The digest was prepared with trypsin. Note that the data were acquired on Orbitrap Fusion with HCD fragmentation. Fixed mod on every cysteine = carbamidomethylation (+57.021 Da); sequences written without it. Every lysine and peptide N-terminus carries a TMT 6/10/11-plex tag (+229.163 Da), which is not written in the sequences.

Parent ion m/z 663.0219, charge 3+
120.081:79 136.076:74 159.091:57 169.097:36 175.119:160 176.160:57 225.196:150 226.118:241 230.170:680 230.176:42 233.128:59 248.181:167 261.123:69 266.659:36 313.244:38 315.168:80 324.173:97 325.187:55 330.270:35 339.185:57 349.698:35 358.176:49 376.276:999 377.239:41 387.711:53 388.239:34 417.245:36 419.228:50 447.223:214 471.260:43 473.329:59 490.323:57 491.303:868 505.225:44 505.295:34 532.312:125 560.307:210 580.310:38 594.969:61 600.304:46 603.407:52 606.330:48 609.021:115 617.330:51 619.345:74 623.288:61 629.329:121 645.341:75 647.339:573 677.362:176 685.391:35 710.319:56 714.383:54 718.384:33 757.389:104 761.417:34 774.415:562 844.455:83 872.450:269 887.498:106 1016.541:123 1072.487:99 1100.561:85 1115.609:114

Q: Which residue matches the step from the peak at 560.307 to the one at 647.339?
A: The match is serine (S): gap 87.032, residue mass 87.032.

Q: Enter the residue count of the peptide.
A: It has 15 residues.

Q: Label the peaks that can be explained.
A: 175.119 [y(1)+] | 417.245 [y(3)+] | 580.310 [y(4)+] | 677.362 [y(5)+] | 339.185 [y(5)++] | 774.415 [y(6)+] | 387.711 [y(6)++] | 887.498 [y(7)+] | 1016.541 [y(8)+] | 1115.609 [y(9)+] | 714.383 [y(12)++] | 447.223 [b(2)+] | 560.307 [b(3)+] | 647.339 [b(4)+] | 872.450 [b(6)+] | 1100.561 [b(8)+] | 757.389 [y(6)-NH3+] | 629.329 [b(4)-H2O+] | 419.228 [a(2)+] | 532.312 [a(3)+] | 619.345 [a(4)+] | 844.455 [a(6)+] | 325.187 [internal PQV] | 358.176 [internal PPY] | 471.260 [internal LPPY] | 600.304 [internal PPYLE] | 136.076 [imm. Y] | 230.170 [tag ion]

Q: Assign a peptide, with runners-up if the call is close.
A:
1. GCISPQVELPPYLER	0.99

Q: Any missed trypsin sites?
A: None were missed.

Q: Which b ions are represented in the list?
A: b2, b3, b4, b6 and b8.

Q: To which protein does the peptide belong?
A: WD and tetratricopeptide repeats protein 1 (Wdtc1, A6ISW4), residues 349 to 363.

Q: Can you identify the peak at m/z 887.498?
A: m/z 887.498 is y(7)+: the last 7 residues (LPPYLER), charge 1+.